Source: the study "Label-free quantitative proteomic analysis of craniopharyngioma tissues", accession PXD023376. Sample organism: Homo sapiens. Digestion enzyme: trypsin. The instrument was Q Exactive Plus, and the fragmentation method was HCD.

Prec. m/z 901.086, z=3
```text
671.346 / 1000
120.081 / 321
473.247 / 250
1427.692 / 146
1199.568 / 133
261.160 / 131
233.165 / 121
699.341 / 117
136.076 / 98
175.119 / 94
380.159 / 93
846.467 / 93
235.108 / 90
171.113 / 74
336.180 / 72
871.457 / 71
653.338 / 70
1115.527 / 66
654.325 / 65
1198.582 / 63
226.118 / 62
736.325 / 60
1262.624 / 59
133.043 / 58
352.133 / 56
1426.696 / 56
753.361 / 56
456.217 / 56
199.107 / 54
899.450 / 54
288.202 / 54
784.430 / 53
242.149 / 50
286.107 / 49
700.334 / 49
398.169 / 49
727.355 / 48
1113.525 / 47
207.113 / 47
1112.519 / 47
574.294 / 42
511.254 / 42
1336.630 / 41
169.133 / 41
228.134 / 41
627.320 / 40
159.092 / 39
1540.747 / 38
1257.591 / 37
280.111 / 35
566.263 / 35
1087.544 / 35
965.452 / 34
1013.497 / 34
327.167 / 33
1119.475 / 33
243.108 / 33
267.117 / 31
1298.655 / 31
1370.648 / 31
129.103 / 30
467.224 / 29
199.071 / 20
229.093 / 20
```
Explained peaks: y1 175.119; y4 473.247; y5 574.294; y6 671.346; y6 2+ 336.180; y7 784.430; y8 871.457; y10 1115.527; y11 1262.624; b3 398.169; b4 511.254; b6 753.361; y4-NH3 456.217; y6-H2O 653.338; y6-NH3 654.325; y6-H2O 2+ 327.167; b3-H2O 380.159; b6-NH3 736.325; int PT-CO 171.113; int PT 199.107; int SF-CO 207.113; int PQ 226.118; int FL-CO 233.165; int SF 235.108; int LQ 242.149; int QN 243.108; int FL 261.160; imm F 120.081; imm C(cam) 133.043; imm Y 136.076
Candidate: YSFLQNPQTSLC[+57.0215]FS[+27.9949]ESIPTPSNR
Reliability: 45%
Lower-ranked matches: YSFLQNPQTSLC[+57.0215]FSES[+27.9949]IPTPSNR, probability 35%; none of these, probability 20%
Localization is not certain.
Observed mass: 2700.236 Da